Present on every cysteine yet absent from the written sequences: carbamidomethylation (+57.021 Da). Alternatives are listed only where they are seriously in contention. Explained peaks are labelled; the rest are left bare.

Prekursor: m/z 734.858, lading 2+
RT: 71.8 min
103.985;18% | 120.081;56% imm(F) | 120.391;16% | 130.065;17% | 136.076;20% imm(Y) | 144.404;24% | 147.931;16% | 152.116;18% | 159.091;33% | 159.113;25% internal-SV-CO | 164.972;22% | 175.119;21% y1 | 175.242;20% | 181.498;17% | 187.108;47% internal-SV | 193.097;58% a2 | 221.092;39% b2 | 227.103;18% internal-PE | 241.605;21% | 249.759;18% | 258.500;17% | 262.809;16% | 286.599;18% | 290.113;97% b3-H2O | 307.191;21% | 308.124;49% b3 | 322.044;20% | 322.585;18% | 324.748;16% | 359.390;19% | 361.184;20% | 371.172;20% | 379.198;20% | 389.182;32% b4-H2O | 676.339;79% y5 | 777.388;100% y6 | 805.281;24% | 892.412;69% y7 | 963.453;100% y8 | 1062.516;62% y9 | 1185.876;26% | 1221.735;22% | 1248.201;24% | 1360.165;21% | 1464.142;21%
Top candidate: GYSVVADTPEFQR (confidence 0.99)
PTMs: none; Theoretical neutral mass: 1467.6994 Da; Explained intensity: 60%; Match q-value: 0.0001; From protein: LIM and SH3 domain protein 1 (LASP1, A0A671W8L0); Protein positions: 97-109; Protein's organism: Sparus aurata; Neutral mass: 1467.701 Da

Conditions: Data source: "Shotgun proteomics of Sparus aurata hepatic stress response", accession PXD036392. The specimen is from Sparus aurata. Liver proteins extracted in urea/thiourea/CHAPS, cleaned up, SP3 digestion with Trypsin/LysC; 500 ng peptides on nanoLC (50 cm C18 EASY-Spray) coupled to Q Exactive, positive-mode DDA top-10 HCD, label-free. Experimental condition: material: liver; trial: hypoxia; time: 48 h. The digestion used trypsin. Instrument: Q Exactive.